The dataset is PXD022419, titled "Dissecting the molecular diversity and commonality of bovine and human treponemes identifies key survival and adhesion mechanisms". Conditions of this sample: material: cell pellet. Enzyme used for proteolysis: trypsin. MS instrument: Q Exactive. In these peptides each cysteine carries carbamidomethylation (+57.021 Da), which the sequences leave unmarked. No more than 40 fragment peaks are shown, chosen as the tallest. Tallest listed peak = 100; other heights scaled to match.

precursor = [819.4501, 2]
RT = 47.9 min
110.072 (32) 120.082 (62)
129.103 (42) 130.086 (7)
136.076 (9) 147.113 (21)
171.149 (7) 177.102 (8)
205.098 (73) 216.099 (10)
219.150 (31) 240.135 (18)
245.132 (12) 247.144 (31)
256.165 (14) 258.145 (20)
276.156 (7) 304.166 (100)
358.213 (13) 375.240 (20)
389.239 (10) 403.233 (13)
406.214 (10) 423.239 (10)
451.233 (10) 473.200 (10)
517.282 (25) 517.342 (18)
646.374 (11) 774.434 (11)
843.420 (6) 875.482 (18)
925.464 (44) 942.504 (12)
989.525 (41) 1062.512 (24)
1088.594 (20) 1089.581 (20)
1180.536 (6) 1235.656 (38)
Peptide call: FGVVFVNTGAEKLEK 0.99
Modifications: none
Chemical formula: C76H120N18O22
Monoisotopic mass: 1636.8825 Da
Mass error: +1.9 ppm
Intensity explained: 68%
Cleavages seen: 11 of 14
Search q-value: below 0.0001
Precursor neutral mass: 1636.886 Da
Stretches of unproven order: F1-G2, G9-A10, E11-K12
Interpreted peaks: 120.082 immonium F | 129.103 y1-18 | 130.086 y1-17 | 147.113 y1 | 177.102 a2 | 205.098 b2 | 216.099 int NT | 219.150 int VF-28 | 247.144 int VF | 256.165 int GVV | 258.145 y2-18 | 276.156 y2 | 304.166 b3 | 375.240 a4 | 389.239 y3 | 403.233 b4 | 646.374 y5 | 774.434 y7 | 875.482 y8 | 989.525 y9 | 1088.594 y10 | 1235.656 y11